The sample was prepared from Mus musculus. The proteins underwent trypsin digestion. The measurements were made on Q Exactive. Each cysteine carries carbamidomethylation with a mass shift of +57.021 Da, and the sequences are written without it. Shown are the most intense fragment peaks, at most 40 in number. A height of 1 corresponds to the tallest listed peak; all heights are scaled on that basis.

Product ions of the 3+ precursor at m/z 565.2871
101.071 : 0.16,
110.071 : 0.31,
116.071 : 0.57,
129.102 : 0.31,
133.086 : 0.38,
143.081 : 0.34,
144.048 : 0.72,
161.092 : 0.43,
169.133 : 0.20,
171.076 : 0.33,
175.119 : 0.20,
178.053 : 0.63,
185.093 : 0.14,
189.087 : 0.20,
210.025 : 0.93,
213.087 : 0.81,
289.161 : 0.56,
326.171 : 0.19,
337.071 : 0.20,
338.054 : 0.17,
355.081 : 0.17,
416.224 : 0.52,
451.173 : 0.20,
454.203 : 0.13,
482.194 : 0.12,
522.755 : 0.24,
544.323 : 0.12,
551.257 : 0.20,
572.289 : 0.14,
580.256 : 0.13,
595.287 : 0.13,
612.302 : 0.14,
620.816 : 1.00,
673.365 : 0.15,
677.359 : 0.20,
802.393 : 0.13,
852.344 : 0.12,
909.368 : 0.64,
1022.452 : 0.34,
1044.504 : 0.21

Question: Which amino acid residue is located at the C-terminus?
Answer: R, arginine.

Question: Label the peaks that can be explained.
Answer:
101.071  a2
175.119  y1
326.171  int PDL
416.224  y4
522.755  y9++
544.323  y5
572.289  y10++
612.302  y11-NH3++
620.816  y11++
673.365  y6
677.359  y12++
1044.504  y9

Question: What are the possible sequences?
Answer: GAPDLPVNQEEKPGSR
Match confidence: 99%

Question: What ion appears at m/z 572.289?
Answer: The ion y10++ gives the peak at m/z 572.289; it corresponds to the last 10 residues (VNQEEKPGSR), charge 2+.

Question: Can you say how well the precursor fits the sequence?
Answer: Expected m/z 565.2883; deviation -2.1 ppm.